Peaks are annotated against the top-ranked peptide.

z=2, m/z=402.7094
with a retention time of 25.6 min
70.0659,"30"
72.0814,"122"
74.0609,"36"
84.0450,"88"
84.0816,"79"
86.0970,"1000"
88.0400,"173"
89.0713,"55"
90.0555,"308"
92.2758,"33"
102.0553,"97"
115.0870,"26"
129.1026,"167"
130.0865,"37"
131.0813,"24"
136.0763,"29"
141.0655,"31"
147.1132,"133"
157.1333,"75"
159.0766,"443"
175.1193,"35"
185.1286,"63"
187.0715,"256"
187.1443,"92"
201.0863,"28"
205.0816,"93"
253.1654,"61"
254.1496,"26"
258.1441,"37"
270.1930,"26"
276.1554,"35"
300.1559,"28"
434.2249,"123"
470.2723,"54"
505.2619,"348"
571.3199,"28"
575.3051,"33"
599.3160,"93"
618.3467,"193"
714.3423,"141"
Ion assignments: y1 +K = 147.1132, y2 +E = 276.1554, y4 +SA = 434.2249, y5 +A = 505.2619, y6 +I = 618.3467, b2 +DA = 187.0715, b3 +I = 300.1559, y1-H2O = 129.1026, y1-NH3 = 130.0865, y2-H2O = 258.1441, a1 = 88.0400, a2 = 159.0766, internal AI-CO = 157.1333, internal AI = 185.1286, internal AE = 201.0863, imm(E-H2O) = 84.0450, imm(K-NH3) = 84.0816, imm(L/I) = 86.0970, imm(E) = 102.0553
Match: DAIASAEK (99%)
Modified residues: none
Formula: C33H57N9O14
Precursor mass error: +2.2 ppm
Protein: RL7, ribosomal protein 7 (RL7, B8BV47)
Residues: 40-47
Order not fixed by the main ion series: D1-A2, S5-A6

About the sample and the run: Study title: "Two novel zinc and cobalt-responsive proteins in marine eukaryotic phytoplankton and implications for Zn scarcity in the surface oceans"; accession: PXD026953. Sample conditions: organism: Thalassiosira pseudonana; strain: CCMP1335; material: whole cells; treatment: zinc added (no cobalt); time: log phase; medium: EDTA-buffered trace metal seawater medium. The digestion used trypsin. Recorded on Q Exactive.